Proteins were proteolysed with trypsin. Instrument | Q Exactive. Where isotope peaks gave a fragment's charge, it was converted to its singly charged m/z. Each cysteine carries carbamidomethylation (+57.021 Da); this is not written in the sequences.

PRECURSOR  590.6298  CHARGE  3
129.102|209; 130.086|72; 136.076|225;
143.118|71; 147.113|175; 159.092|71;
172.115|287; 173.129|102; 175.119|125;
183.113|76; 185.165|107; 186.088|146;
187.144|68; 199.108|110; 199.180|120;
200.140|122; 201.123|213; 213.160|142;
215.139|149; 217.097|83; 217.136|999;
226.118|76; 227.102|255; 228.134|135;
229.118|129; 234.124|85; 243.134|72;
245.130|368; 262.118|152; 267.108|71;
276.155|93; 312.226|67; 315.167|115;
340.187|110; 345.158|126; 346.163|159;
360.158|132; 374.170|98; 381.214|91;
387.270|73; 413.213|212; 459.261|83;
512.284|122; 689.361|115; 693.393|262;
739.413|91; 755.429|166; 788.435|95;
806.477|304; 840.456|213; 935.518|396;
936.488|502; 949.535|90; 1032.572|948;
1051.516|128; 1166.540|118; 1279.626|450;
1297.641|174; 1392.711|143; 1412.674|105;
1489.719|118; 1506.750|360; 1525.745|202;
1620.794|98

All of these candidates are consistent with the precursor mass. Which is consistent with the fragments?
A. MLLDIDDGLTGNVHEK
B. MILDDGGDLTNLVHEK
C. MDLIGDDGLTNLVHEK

Choice B, MILDDGGDLTNLVHEK. b and y ions matched in the spectrum: 8 for A, 10 for B and 8 for C.

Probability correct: 99%
Peak assignments:
147.113,y1
276.155,y2
413.213,y3
512.284,y4
739.413,y6
840.456,y7
1297.641,y12
1412.674,y13
1525.745,y14
245.130,b2
129.102,y1-H2O
130.086,y1-NH3
935.518,y8-H2O
1279.626,y12-H2O
217.136,a2